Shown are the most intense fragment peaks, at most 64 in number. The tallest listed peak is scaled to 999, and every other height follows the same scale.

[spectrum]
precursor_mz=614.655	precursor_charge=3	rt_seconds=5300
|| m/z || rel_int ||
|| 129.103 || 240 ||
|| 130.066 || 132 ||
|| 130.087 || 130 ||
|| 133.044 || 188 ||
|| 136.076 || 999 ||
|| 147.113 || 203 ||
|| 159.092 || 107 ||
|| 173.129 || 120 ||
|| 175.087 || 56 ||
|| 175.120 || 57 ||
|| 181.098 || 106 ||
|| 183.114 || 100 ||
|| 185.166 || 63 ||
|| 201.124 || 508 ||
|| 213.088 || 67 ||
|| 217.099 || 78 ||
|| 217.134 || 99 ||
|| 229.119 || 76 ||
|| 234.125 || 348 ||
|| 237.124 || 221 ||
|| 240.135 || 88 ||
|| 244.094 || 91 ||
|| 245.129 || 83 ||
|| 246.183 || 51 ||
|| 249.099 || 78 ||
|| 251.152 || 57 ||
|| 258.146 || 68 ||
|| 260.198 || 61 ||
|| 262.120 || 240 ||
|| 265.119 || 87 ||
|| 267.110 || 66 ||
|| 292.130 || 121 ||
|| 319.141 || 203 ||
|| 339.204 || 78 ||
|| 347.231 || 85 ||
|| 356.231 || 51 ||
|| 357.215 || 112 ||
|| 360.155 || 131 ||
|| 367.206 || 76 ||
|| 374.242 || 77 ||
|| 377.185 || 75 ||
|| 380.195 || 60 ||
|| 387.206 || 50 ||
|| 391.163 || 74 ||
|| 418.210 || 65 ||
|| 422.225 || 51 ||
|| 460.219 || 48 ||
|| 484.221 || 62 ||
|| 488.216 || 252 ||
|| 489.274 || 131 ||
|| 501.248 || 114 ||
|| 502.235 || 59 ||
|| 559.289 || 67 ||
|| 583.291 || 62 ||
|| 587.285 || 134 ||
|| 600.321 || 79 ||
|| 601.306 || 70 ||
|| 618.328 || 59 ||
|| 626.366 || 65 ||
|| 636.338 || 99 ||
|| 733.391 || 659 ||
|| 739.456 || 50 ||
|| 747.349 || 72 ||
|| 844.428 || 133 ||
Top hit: NFGVTVVTYQPFDQVK 99%
Elemental formula: C86H128N20O25 | Intensity explained: 76% | Cleavages seen: 10 of 15 | Measured neutral mass: 1840.943 Da | Order not fixed by the main ion series: N1-F2, T5-V6, V7-Q10
Marked peaks: 147.113 y1+ | 246.183 y2+ | 374.242 y3+ | 489.274 y4+ | 636.338 y5+ | 733.391 y6+ | 262.120 b2+ | 319.141 b3+ | 418.210 b4+ | 618.328 b6+ | 129.103 y1-H2O+ | 130.087 y1-NH3+ | 356.231 y3-H2O+ | 357.215 y3-NH3+ | 844.428 y7-NH3+ | 422.225 y7-H2O++ | 501.248 b5-H2O+ | 502.235 b5-NH3+ | 600.321 b6-H2O+ | 601.306 b6-NH3+ | 234.125 a2+ | 173.129 int(VT-CO) | 183.114 int(VT-H2O) | 201.124 int(VT) | 217.134 int(PF-CO) | 237.124 int(TY-CO) | 240.135 int(GVT-H2O) | 244.094 int(DQ) | 245.129 int(PF) | 258.146 int(GVT) | 265.119 int(TY) | 292.130 int(YQ) | 360.155 int(PFD) | 391.163 int(FDQ) | 488.216 int(QPFD) | 587.285 int(PFDQV) | 136.076 Y immonium

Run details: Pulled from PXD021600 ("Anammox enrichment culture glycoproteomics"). The study's record names Candidatus Kuenenia stuttgartensis and Candidatus Brocadia sapporoensis. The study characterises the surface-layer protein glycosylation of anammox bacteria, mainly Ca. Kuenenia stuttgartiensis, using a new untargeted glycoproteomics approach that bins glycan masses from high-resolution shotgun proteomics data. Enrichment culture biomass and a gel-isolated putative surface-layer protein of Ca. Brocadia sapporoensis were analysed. Experimental condition: material: enrichment culture biomass. The digesting enzyme was trypsin. The mass spectrometer used was Q Exactive, with HCD as the fragmentation method.